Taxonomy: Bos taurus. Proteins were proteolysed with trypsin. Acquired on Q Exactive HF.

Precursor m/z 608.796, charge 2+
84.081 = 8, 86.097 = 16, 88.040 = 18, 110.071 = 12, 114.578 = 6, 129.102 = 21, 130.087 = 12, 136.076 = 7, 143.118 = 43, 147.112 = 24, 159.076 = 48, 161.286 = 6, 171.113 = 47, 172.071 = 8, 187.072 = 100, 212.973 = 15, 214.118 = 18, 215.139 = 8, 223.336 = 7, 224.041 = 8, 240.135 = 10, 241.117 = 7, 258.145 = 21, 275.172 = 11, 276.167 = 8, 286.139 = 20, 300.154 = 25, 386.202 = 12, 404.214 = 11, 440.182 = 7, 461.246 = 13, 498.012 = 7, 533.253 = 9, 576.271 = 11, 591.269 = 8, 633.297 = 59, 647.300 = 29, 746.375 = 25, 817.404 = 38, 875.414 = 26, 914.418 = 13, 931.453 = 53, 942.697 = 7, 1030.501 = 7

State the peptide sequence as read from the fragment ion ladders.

From precursor m/z 608.796 and charge 2+, the neutral mass comes to 1215.577 Da.

The y-ion series, read from the C-terminus, with a start of 19.018 (water plus a proton):
y1 147.112: +128.094 = K
y2 275.172: +128.060 = Q
y3 404.214: +129.042 = E
y4 533.253: +129.039 = E
y5 647.300: +114.047 = N
y7 817.404: +170.104 = a gap, perhaps A + V, or G + L/I
y8 931.453: +114.049 = N
Subtracting the last y ion from MH+: 285.13 = a gap, perhaps E + R, or V + W

b ions in order from the N-terminus, measured from a proton (1.007):
b? 187.072: +186.065 = a gap, perhaps W, or A + D, or E + G
b? 286.139: +99.067 = V

Combined: [186.065 Da]VN[170.104 Da]NEEQK. These steps give only the mass of each gap.

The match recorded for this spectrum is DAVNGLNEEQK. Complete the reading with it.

DA weighs 186.064, for the gap of 186.065.
GL weighs 170.106, for the gap of 170.104.
Its calculated mass is 1215.573 Da, and the precursor gives 1215.577.

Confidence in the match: 99%
What each peak is: {"y1": 147.11, "y2": 275.17, "y3": 404.21, "y4": 533.25, "y5": 647.30, "y7": 817.40, "y8": 931.45, "b2": 187.07, "b3": 286.14, "y1-H2O": 129.10, "y1-NH3": 130.09, "y3-H2O": 386.20, "y8-NH3": 914.42, "b5-NH3": 440.18, "a1": 88.04, "a2": 159.08, "a3": 258.15, "internal-AV-CO": 143.12, "internal-AV": 171.11, "internal-NG": 172.07, "internal-VN": 214.12, "immonium K-NH3": 84.08, "immonium L/I": 86.10}